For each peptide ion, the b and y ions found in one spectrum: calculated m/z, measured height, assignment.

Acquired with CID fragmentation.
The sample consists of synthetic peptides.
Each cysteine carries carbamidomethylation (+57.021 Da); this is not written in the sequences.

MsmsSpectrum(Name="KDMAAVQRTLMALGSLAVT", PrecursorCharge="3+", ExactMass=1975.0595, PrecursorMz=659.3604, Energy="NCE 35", masses=np.array([219.134,547.309,557.805,616.312,623.326,715.386,743.897,744.371,787.413,843.955,879.474,929.008]), heights=np.array([1,2,8,2,2,9,1,2,5,15,100,44]), ann=["y(2)","y(6)","b(10)(2+)","b(6)","b(11)(2+)","b(13)(2+)","b(14)(2+)","b(7)","b(15)(2+)","b(16)(2+)","b(17)(2+)","b(18)(2+)"])

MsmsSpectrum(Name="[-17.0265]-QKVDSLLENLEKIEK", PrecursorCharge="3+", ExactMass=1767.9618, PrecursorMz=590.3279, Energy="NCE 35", masses=np.array([227.618,240.134,259.171,276.155,323.692,327.676,339.203,380.234,384.219,389.239,437.256,448.740,454.230,501.777,505.761,517.334,541.262,558.319,562.303,614.861,626.825,646.377,654.346,658.377,690.872,715.891,747.414,759.461,765.425,767.430,811.935,873.504,896.472,1002.547,1010.515,1115.631,1252.642]), heights=np.array([3,18,5,6,3,2,15,5,2,10,24,2,16,18,4,13,4,24,63,19,3,26,19,26,3,100,7,13,80,17,6,19,10,13,10,3,2]), ann=["b(4)(2+)","b(2)","y(4)(2+)","y(2)","y(5)(2+)","b(6)(2+)","b(3)","y(6)(2+)","b(7)(2+)","y(3)","y(7)(2+)","b(8)(2+)","b(4)","y(8)(2+)","b(9)(2+)","y(4)","b(5)","y(9)(2+)","b(10)(2+)","y(10)(2+)","b(11)(2+)","y(5)","b(6)","y(11)(2+)","b(12)(2+)","y(12)(2+)","b(13)(2+)","y(6)","y(13)(2+)","b(7)","b(14)(2+)","y(7)","b(8)","y(8)","b(9)","y(9)","b(11)"])

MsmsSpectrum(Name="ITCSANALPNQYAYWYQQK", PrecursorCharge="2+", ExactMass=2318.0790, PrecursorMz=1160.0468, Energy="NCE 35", masses=np.array([566.293,647.282,718.319,752.373,831.403,915.436,986.473,1052.981,1103.505,1149.536,1333.620,1391.638,1404.658,1488.691,1567.721,1601.775,1672.812,1753.800,1786.855,1916.864]), heights=np.array([4,1,3,8,12,11,5,3,2,4,2,2,3,100,4,18,5,3,4,2]), ann=["y(4)","b(6)","b(7)","y(5)","b(8)","y(6)","y(7)","y(17)(2+)","y(18)(2+)","y(8)","b(12)","y(10)","b(13)","y(11)","b(14)","y(12)","y(13)","b(15)","y(14)","b(16)"])

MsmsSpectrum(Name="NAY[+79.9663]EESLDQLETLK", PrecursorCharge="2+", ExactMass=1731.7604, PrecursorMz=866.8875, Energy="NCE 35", masses=np.array([260.197,361.245,429.117,490.287,523.790,558.160,588.311,603.371,652.833,687.202,731.430,774.234,809.866,846.457,887.318,959.541,1002.345,1046.573,1130.404,1175.615,1243.488,1304.658,1372.530,1473.578,1547.688,1586.662]), heights=np.array([1,16,12,19,1,13,6,17,2,26,19,21,9,100,14,26,11,67,9,27,16,33,19,3,15,8]), ann=["y(2)","y(3)","b(3)","y(4)","y(9)(2+)","b(4)","y(10)(2+)","y(5)","y(11)(2+)","b(5)","y(6)","b(6)","y(13)(2+)","y(7)","b(7)","y(8)","b(8)","y(9)","b(9)","y(10)","b(10)","y(11)","b(11)","b(12)","y(12)","b(13)"])